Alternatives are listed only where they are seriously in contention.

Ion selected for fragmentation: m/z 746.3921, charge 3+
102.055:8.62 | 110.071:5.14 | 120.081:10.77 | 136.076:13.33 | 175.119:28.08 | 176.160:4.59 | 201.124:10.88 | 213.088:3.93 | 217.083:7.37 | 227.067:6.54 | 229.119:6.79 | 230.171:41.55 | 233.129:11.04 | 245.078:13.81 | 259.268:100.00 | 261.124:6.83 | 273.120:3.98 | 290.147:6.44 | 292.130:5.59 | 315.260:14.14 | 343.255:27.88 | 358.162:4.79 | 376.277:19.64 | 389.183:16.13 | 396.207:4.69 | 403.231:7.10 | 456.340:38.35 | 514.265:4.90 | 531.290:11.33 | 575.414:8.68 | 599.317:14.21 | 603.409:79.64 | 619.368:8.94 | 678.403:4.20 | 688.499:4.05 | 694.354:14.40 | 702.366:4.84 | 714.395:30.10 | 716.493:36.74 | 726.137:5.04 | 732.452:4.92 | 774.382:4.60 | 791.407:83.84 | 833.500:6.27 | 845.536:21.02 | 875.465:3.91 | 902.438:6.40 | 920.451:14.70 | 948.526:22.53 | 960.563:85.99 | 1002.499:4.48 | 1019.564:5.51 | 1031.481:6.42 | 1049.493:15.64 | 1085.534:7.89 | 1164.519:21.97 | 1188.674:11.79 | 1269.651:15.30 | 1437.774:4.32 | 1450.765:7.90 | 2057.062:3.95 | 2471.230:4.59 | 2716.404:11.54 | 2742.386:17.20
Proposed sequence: [+229.1629]-LLFIEDIDEEPYQIDR
Posterior probability: 99%
Other candidates: none
Mods: a TMT 6/10/11-plex tag on the N-terminus | Molecular formula: C99[13C]4H158N21[15N]O33 | Explained intensity: 69% | Protein: Probable murein peptide carboxypeptidase (ykfA, O34851) | Location: 210-225 | Organism: Bacillus subtilis | Observed mass: 2236.154 Da | Order not shown by the fragments: none
Ion assignments:
102.055:8.62 imm. E | 110.071:5.14 ? | 120.081:10.77 imm. F | 136.076:13.33 imm. Y | 175.119:28.08 y1 | 176.160:4.59 ? | 201.124:10.88 int(DI-CO) | 213.088:3.93 ? | 217.083:7.37 int(ED-CO) | 227.067:6.54 int(ED-H2O) | 229.119:6.79 int(DI) | 230.171:41.55 whole tag | 233.129:11.04 int(PY-CO) | 245.078:13.81 int(ED) | 259.268:100.00 ? | 261.124:6.83 int(PY) | 273.120:3.98 y2-NH3 | 290.147:6.44 y2 | 292.130:5.59 int(YQ) | 315.260:14.14 a1 | 343.255:27.88 b1 | 358.162:4.79 int(IED) | 376.277:19.64 ? | 389.183:16.13 int(PYQ) | 396.207:4.69 y6++ | 403.231:7.10 y3 | 456.340:38.35 b2 | 514.265:4.90 y4-NH3 | 531.290:11.33 y4 | 575.414:8.68 a3 | 599.317:14.21 ? | 603.409:79.64 b3 | 619.368:8.94 ? | 678.403:4.20 ? | 688.499:4.05 a4 | 694.354:14.40 y5 | 702.366:4.84 ? | 714.395:30.10 ? | 716.493:36.74 b4 | 726.137:5.04 ? | 732.452:4.92 ? | 774.382:4.60 y6-NH3 | 791.407:83.84 y6 | 833.500:6.27 ? | 845.536:21.02 b5 | 875.465:3.91 ? | 902.438:6.40 y7-H2O | 920.451:14.70 y7 | 948.526:22.53 ? | 960.563:85.99 b6 | 1002.499:4.48 ? | 1019.564:5.51 ? | 1031.481:6.42 y8-H2O | 1049.493:15.64 y8 | 1085.534:7.89 ? | 1164.519:21.97 y9 | 1188.674:11.79 b8 | 1269.651:15.30 ? | 1437.774:4.32 ? | 1450.765:7.90 ? | 2057.062:3.95 ? | 2471.230:4.59 ? | 2716.404:11.54 ? | 2742.386:17.20 ?

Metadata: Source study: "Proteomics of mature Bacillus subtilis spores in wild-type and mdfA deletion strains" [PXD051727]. Sample from Bacillus subtilis PY79. Conditions of this sample: strain: PY79; material: mature spores; extract: high pH reversed-phase peptide fraction; fraction: 3. The digestion used trypsin. Analysis was carried out on Orbitrap Fusion.